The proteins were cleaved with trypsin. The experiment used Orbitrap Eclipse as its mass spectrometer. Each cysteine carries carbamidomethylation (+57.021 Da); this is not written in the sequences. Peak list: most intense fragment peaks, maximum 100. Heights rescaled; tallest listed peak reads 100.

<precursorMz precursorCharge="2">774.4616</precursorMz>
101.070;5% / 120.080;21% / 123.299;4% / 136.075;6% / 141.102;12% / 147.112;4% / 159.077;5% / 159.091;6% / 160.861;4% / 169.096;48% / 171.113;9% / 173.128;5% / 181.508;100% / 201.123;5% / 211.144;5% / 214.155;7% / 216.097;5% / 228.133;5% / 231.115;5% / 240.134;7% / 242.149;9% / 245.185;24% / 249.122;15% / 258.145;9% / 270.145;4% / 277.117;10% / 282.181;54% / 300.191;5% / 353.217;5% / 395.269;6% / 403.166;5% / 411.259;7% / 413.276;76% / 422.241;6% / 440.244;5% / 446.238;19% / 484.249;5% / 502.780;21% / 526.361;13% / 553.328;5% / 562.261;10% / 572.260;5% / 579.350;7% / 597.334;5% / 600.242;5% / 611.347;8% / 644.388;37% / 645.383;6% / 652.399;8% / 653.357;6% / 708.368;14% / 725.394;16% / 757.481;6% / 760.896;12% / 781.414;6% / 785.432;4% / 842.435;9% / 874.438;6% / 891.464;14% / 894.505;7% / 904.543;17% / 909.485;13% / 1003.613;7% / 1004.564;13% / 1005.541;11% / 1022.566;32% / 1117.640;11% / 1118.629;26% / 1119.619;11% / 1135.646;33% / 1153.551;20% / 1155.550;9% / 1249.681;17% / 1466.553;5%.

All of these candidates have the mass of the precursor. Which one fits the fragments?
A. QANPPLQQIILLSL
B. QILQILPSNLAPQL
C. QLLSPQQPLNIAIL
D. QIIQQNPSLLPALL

Final answer: D, QIIQQNPSLLPALL. b and y ions that find a matching peak: 0 for A, 1 for B, 3 for C and 9 for D.

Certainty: 99%
Labelled peaks:
y2	245.185
y4	413.276
y5	526.361
b2	242.149
b5	611.347
b6	725.394
b8	909.485
b9	1022.566
b10	1135.646
b6-NH3	708.368
b8-H2O	891.464
b9-H2O	1004.564
b9-NH3	1005.541
b10-H2O	1117.640
b10-NH3	1118.629
a1	101.070
a2	214.155
int(LPA)	282.181
int(PSLL)	411.259
int(IQQN)	484.249
int(PSLLPA)	579.350